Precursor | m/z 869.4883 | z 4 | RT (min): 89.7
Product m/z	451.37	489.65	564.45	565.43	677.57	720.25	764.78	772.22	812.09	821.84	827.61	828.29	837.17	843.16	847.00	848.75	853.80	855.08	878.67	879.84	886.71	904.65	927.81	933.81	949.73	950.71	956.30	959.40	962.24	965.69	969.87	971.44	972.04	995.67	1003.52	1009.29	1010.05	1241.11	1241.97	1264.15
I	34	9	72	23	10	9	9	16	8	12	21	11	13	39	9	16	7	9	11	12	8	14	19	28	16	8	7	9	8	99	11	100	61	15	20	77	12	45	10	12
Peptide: SFDVNK(tmtpro)PGC(cam)EVDDLK(tmtpro)GGVAGGSILK(tmtpro)
P(correct): 90%
Mods: a TMTpro tag on K6, carbamidomethylation on C9, a TMTpro tag on K15 and a TMTpro tag on K25
Molecular formula: C134[13C]21H255N33[15N]6O47S
Theoretical neutral mass: 3473.9010 Da
Precursor mass error: +6.6 ppm
Cleavages seen: 11 of 24
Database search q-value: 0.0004
Precursor neutral mass: 3473.924 Da
Assigned peaks: 451.37 -> y1; 564.45 -> y2; 565.43 -> y2 13C; 677.57 -> y3; 720.25 -> b10++; 764.78 -> y4; 772.22 -> b15+++; 821.84 -> y5 or y19-H2O+++; 843.16 -> b18+++; 878.67 -> y6; 933.81 -> b22+++; 949.73 -> y7; 950.71 -> y7 13C; 969.87 -> y14++; 971.44 -> b23+++; 972.04 -> y20+++; 995.67 -> b6; 1009.29 -> b24+++; 1241.11 -> y19++; 1264.15 -> b18++

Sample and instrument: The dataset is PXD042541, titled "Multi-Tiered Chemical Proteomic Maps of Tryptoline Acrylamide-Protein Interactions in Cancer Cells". Sampled organism(s): Homo sapiens. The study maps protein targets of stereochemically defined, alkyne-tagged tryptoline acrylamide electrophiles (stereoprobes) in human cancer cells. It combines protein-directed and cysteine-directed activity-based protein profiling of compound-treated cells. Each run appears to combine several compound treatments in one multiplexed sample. Conditions of this sample: strain: Ramos; material: cells. Protease for the digest: trypsin. Fragmented using CID. Expect fragment mass errors of up to 0.5 m/z.